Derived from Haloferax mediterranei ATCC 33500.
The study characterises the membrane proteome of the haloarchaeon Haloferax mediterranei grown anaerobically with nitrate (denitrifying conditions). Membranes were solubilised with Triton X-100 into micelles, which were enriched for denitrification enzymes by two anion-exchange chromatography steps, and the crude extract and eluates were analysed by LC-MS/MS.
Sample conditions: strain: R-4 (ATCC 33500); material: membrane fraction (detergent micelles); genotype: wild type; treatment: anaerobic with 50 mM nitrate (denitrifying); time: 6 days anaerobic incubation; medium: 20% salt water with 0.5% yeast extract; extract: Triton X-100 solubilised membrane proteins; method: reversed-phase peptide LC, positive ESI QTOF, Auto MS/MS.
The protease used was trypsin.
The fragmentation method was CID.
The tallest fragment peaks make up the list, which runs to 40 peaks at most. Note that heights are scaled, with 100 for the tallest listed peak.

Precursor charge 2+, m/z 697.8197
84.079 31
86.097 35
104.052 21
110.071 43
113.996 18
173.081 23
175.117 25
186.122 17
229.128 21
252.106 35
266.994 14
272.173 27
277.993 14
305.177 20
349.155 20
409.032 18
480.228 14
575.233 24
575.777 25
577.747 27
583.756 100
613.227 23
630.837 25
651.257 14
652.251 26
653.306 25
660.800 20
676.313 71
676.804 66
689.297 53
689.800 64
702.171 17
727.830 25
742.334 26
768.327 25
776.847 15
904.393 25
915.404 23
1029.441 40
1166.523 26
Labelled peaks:
y1 +R	175.117
y5	653.306
y6 +D	768.327
y7 +F	915.404
y8 +N	1029.441
y9 +H	1166.523
y9²⁺	583.756
b2 +GK[Carbamyl]	229.128
b4 +HN	480.228
b6 +FD	742.334
y9-NH3²⁺	575.233
y10-NH3²⁺	660.800
b3-NH3	349.155
precursor-NH3²⁺	689.297
int. HN	252.106
immonium M	104.052
immonium H	110.071
precursor-NH3²⁺ 13C	689.800
First choice: GK[Carbamyl]HNFDFEAMR
Confidence: 75%
Close rivals: [Carbamyl]-GKHNFDFEAMR 10%
Too few site-determining ions to place the modification firmly.
Neutral mass: 1393.625 Da